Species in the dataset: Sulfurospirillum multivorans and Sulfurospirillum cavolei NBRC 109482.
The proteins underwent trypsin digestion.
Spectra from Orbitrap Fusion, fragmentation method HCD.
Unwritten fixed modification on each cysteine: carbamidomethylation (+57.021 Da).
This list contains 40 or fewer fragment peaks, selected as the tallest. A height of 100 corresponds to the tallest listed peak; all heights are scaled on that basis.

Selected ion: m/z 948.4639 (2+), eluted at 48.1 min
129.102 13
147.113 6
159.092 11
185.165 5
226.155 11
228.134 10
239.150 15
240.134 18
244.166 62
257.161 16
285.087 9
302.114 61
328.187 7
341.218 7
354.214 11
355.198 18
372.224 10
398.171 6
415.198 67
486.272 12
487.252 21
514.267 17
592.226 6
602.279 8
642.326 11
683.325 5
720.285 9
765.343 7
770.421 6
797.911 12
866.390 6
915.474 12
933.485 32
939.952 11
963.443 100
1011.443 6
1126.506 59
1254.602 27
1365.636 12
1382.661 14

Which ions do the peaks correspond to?
129.102 = y1-H2O, 147.113 = y1, 159.092 = W immonium, 226.155 = y2-H2O, 228.134 = VQ internal, 244.166 = y2, 257.161 = QK internal, 302.114 = b2, 328.187 = DLV internal, 341.218 = LVQ internal, 354.214 = y3-H2O, 355.198 = y3-NH3, 372.224 = y3, 415.198 = b3, 486.272 = a4, 487.252 = y4, 514.267 = b4, 592.226 = PTYDD internal, 602.279 = y5, 642.326 = b5, 683.325 = y11-NH3^2+, 720.285 = PTYDDQ internal, 765.343 = y6, 770.421 = b6, 797.911 = y13^2+, 866.390 = y7, 915.474 = b7-H2O, 933.485 = b7, 939.952 = precursor-NH3^2+, 963.443 = y8, 1126.506 = y9, 1254.602 = y10, 1365.636 = y11-NH3, 1382.661 = y11

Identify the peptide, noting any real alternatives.
WDLVQKYPTYDDQPK - secure, 99%

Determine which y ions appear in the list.
y1, y2, y3, y4, y5, y6, y7, y8, y9, y10, y11 and y13.